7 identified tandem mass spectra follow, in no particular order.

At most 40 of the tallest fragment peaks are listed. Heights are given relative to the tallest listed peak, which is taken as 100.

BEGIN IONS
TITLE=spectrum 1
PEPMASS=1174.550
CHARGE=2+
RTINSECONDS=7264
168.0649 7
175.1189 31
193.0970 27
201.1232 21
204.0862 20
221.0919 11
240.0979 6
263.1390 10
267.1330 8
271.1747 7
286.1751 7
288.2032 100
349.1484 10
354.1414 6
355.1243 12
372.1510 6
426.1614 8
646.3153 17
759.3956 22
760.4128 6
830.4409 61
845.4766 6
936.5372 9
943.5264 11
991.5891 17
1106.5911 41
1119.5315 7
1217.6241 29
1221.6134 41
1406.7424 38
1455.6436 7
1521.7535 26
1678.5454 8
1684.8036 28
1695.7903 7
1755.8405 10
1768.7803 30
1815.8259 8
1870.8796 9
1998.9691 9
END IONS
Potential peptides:
  GYQQDAYDGKDYIALNEDLR isolated at M+1: 0.90
Mods: none | Monoisotopic mass: 2346.0764 Da | Observed mass: 2347.085 Da (M+1 peak) | Order not shown by the fragments: G1-Y2, G9-K10, E17-D18
What each peak is: 175.1189 y1, 288.2032 y2, 646.3153 y5, 759.3956 y6, 830.4409 y7, 943.5264 y8, 1106.5911 y9, 1221.6134 y10, 1406.7424 y12, 1521.7535 y13, 1684.8036 y14, 1755.8405 y15, 1870.8796 y16, 1998.9691 y17, 221.0919 b2, 349.1484 b3, 1815.8259 b16, 271.1747 y2-NH3, 193.0970 a2, 372.1510 int. QQD

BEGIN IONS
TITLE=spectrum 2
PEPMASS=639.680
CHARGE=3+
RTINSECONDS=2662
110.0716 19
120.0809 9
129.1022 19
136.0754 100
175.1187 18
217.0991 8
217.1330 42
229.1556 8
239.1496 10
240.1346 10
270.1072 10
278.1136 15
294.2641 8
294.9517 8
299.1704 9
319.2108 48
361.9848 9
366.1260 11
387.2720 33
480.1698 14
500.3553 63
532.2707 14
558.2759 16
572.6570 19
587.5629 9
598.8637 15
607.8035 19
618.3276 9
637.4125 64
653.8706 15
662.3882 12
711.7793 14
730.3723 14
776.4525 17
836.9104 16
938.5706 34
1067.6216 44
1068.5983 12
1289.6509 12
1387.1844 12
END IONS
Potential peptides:
  SDYNIQKESTLHLVLR isolated at M+1: 0.90
Mods: none | Monoisotopic mass: 1915.0163 Da | Observed mass: 1916.018 Da (M+1 peak) | Order not shown by the fragments: S1-Y3, Q6-K7, S9-L11, V14-L15
What each peak is: 175.1187 y1, 387.2720 y3, 500.3553 y4, 637.4125 y5, 319.2108 y5²⁺, 938.5706 y8, 1067.6216 y9, 662.3882 y11²⁺, 366.1260 b3, 480.1698 b4, 653.8706 y11-NH3²⁺, 278.1136 int. YN, 110.0716 imm H, 136.0754 imm Y

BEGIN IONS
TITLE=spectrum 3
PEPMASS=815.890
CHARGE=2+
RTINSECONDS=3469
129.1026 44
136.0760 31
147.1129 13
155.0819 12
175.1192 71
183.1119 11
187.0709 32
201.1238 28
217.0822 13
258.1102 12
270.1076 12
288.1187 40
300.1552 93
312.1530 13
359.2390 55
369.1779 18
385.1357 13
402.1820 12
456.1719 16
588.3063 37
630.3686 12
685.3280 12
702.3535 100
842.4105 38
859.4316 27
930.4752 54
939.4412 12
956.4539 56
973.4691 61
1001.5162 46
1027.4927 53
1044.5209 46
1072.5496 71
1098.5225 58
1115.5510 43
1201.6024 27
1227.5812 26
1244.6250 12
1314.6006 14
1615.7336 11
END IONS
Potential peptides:
  ADLSEAANRN[Deamidated]NDALR: 0.85
  ADLSEAANR[Deamidated]NNDALR: 0.10
The peaks do not settle the modification site.
Mods: deamidation on N10 | Monoisotopic mass: 1629.7707 Da | Observed mass: 1629.765 Da | Order not shown by the fragments: A1-D2, S4-E5, R9-N10, N11-D12, A13-L14
What each peak is, assuming the first: 175.1192 y1, 359.2390 y3, 588.3063 y5, 859.4316 y7, 973.4691 y8, 1044.5209 y9, 1115.5510 y10, 187.0709 b2, 300.1552 b3, 685.3280 y6-H2O, 842.4105 y7-NH3, 956.4539 y8-NH3, 1027.4927 y9-NH3, 1098.5225 y10-NH3, 1227.5812 y11-NH3, 1314.6006 y12-NH3, 369.1779 b4-H2O, 183.1119 int. LS-H2O, 201.1238 int. LS, 217.0822 int. SE, 270.1076 int. SEA-H2O, 288.1187 int. SEA

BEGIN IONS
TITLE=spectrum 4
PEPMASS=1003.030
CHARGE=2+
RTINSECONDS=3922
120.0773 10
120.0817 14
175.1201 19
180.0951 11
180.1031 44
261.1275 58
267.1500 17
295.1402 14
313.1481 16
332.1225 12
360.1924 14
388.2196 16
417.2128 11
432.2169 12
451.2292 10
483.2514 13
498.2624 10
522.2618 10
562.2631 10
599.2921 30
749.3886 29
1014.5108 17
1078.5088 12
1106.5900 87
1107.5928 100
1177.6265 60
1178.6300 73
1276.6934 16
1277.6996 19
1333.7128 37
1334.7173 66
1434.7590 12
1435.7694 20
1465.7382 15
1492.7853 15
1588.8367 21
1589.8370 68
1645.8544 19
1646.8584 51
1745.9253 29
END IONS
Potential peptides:
  IM[Oxidation]VGPGTGVAPFIGFIQER: 0.99
Mods: oxidation on M2 | Monoisotopic mass: 2004.0503 Da | Observed mass: 2004.045 Da | Order not shown by the fragments: I1-M2, P5-G6, P11-I13, G14-I16, Q17-E18
What each peak is: 175.1201 y1, 432.2169 y3, 749.3886 y6, 1106.5900 y9, 1177.6265 y10, 1276.6934 y11, 1333.7128 y12, 1434.7590 y13, 1588.8367 y15, 1645.8544 y16, 261.1275 b2, 360.1924 b3, 417.2128 b4, 313.1481 int. GPGT, 483.2514 int. PGTGVA, 120.0817 imm F, 1107.5928 y9 iso1, 1178.6300 y10 iso1, 1277.6996 y11 iso1, 1435.7694 y13 iso1

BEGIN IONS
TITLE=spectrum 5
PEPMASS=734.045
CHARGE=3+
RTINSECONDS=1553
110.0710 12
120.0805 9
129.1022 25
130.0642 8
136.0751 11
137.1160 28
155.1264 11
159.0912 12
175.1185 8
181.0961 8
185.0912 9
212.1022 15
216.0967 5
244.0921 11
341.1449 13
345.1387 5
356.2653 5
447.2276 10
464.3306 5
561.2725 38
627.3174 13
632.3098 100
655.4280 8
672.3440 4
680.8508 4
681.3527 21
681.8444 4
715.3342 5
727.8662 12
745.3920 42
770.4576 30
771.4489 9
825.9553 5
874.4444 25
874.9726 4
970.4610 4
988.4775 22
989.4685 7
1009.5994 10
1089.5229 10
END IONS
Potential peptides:
  KKVWLDPNETNEIANANSR isolated at M+1: 0.90
Mods: none | Monoisotopic mass: 2198.1080 Da | Observed mass: 2199.113 Da (M+1 peak) | Order not shown by the fragments: W4-L5, P7-E9, A16-S18
What each peak is: 175.1185 y1, 447.2276 y4, 561.2725 y5, 632.3098 y6, 745.3920 y7, 874.4444 y8, 988.4775 y9, 1089.5229 y10, 715.3342 y13²⁺, 129.1022 b2²⁺, 356.2653 b3, 655.4280 b5, 770.4576 b6, 727.8662 b12²⁺, 970.4610 y9-H2O, 212.1022 int. PN, 216.0967 int. TN, 244.0921 int. NE, 341.1449 int. PNE, 345.1387 int. NET, 159.0912 imm W

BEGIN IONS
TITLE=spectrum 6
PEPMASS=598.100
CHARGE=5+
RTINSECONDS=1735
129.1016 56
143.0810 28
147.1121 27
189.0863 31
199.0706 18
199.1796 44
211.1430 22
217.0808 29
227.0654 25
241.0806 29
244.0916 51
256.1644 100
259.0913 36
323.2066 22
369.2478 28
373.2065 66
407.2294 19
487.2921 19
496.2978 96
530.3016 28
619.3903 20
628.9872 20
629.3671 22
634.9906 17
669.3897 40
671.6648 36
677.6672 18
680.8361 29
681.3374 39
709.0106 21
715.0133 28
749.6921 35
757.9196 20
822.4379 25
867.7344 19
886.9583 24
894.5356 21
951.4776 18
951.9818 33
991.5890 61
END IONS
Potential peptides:
  AALIQDQSEEEEEEEKHPPKPAKPEK: 0.99
Mods: none | Monoisotopic mass: 2985.4567 Da | Observed mass: 2985.464 Da | Order not shown by the fragments: Q5-Q7, S8-E9, E14-H17, P19-K20, P21-K23, P24-E25
What each peak is: 147.1121 y1, 373.2065 y3, 669.3897 y6, 894.5356 y8, 991.5890 y9, 496.2978 y9²⁺, 757.9196 y13²⁺, 822.4379 y14²⁺, 886.9583 y15²⁺, 951.4776 y16²⁺, 677.6672 y17³⁺, 749.6921 y19³⁺, 143.0810 b2, 256.1644 b3, 369.2478 b4, 129.1016 y1-H2O, 487.2921 y9-H2O²⁺, 189.0863 int. SE-CO, 199.0706 int. SE-H2O, 217.0808 int. SE, 241.0806 int. EE-H2O, 244.0916 int. QD, 259.0913 int. EE, 323.2066 int. PPK, 619.3903 int. PPKPAK, 951.9818 y16²⁺ iso1

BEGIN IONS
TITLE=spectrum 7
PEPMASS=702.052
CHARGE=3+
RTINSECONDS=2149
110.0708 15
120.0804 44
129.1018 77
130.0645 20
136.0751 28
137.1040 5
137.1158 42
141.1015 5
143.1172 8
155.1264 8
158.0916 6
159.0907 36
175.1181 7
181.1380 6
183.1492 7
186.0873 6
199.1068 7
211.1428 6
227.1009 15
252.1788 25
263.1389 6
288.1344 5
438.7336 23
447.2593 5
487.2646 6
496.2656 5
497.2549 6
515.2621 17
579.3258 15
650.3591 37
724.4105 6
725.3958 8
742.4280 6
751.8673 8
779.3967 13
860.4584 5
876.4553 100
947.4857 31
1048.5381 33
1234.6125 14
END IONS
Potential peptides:
  QGAKFPIKWTAPEAALYGR: 0.99
Mods: none | Monoisotopic mass: 2103.1265 Da | Observed mass: 2103.134 Da | Order not shown by the fragments: Q1-G2, A3-K4, F5-I7, A15-G18
What each peak is: 175.1181 y1, 579.3258 y5, 650.3591 y6, 779.3967 y7, 876.4553 y8, 438.7336 y8²⁺, 947.4857 y9, 1048.5381 y10, 1234.6125 y11, 860.4584 y15²⁺, 186.0873 b2, 742.4280 b7, 515.2621 b5-NH3, 724.4105 b7-H2O, 725.3958 b7-NH3, 158.0916 a2, 183.1492 int. PI-CO, 199.1068 int. PE-CO, 211.1428 int. PI, 227.1009 int. PE, 288.1344 int. WT, 487.2646 int. KWTA, 120.0804 imm F, 136.0751 imm Y, 159.0907 imm W

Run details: The sample is from Homo sapiens. Fragmentation type: HCD.